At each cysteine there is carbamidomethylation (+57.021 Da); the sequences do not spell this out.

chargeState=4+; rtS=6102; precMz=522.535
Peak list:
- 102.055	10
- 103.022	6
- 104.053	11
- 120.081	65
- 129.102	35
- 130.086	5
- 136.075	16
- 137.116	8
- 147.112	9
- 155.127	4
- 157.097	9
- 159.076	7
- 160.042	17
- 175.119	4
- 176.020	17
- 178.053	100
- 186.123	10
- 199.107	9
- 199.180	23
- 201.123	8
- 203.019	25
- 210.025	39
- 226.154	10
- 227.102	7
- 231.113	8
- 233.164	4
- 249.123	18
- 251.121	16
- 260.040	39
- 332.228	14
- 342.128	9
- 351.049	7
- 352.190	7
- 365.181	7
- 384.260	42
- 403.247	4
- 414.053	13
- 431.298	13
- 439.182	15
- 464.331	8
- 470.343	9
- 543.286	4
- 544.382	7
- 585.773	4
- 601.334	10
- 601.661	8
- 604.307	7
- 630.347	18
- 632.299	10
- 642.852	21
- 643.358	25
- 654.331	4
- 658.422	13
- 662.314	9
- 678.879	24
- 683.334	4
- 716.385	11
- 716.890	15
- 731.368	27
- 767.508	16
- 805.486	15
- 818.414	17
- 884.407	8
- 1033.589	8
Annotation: 147.112 [y1 +K]; 332.228 [y3 +GK]; 431.298 [y4 +V]; 544.382 [y5 +L]; 658.422 [y6 +N]; 805.486 [y7 +F]; 403.247 [y7++]; 1033.589 [y9 +DI]; 630.347 [y11++ +PE]; 678.879 [y12++ +P]; 601.334 [y16+++]; 157.097 [b2 +VG]; 731.368 [b7]; 130.086 [y1-NH3]; 365.181 [b4-H2O]; 129.102 [a2]; 342.128 [int PED]; 439.182 [int PPED]; 102.055 [imm. E]; 120.081 [imm. F]; 136.075 [imm. Y]
Assignment: VGEPKGYPPEDIFNLVGKK
Probability: 0.99
Mods: none; Molecular formula: C97H151N23O28; Explained intensity: 34%; Taxon: Homo sapiens; Order taken from the database: V1-G2, P4-Y7, P9-E10, D11-I12, G17-K18

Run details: The analysed material came from Homo sapiens. UPS1 standard protein mixture spiked at 100, 300 or 600 fmol; shotgun LC-MS/MS on a Q Exactive. Experimental condition: material: UPS1 protein standard spike-in; dose: 300 fmol UPS1; method: Q Exactive shotgun LC-MS/MS. The protease used was trypsin. Fragmentation method: HCD.